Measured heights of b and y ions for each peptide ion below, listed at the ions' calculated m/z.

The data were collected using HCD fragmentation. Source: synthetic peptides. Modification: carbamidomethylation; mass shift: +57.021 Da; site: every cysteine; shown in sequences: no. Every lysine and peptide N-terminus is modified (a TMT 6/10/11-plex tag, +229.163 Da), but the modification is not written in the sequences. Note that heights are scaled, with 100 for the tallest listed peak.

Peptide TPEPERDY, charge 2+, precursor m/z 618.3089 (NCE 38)
182.081 / 7% = y1
297.108 / 11% = y2
331.218 / 93% = b1
453.209 / 26% = y3
470.258 / 17% = b6^2+
527.772 / 26% = b7^2+
557.313 / 100% = b3
679.305 / 69% = y5
783.409 / 25% = b5
808.347 / 5% = y6
905.400 / 82% = y7

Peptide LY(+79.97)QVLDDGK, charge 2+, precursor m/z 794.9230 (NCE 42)
343.254 / 62% = b1
376.276 / 34% = y1
433.297 / 100% = y2
548.324 / 37% = y3
586.284 / 29% = b2
663.351 / 20% = y4
714.343 / 39% = b3
776.435 / 22% = y5
813.411 / 22% = b4
875.504 / 9% = y6
926.495 / 8% = b5
1003.562 / 3% = y7
1041.522 / 11% = b6
1156.549 / 11% = b7
1213.570 / 3% = b8
1246.592 / 2% = y8

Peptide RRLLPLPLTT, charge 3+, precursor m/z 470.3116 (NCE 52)
120.066 / 99% = y1
193.639 / 4% = b1^2+
221.113 / 20% = y2
271.690 / 63% = b2^2+
328.232 / 40% = b3^2+
384.774 / 46% = b4^2+
386.271 / 29% = b1
433.300 / 100% = b5^2+
489.842 / 19% = b6^2+
542.372 / 20% = b2
655.456 / 13% = b3
768.541 / 8% = b4
865.593 / 31% = b5

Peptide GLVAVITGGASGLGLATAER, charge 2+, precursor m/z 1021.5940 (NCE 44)
175.119 / 37% = y1
287.192 / 71% = b1
304.162 / 3% = y2
375.199 / 7% = y3
400.276 / 100% = b2
476.246 / 5% = y4
499.344 / 86% = b3
547.283 / 5% = y5
570.381 / 100% = b4
660.367 / 2% = y6
669.450 / 47% = b5
717.389 / 5% = y7
782.534 / 15% = b6
830.473 / 2% = y8
883.581 / 5% = b7
887.495 / 5% = y9
940.603 / 2% = b8
974.527 / 4% = y10
997.624 / 4% = b9
1045.564 / 2% = y11
1068.661 / 2% = b10
1102.585 / 4% = y12
1155.693 / 1% = b11
1159.607 / 10% = y13
1212.715 / 2% = b12
1260.654 / 12% = y14
1373.738 / 10% = y15
1472.807 / 5% = y16
1543.844 / 7% = y17
1642.912 / 3% = y18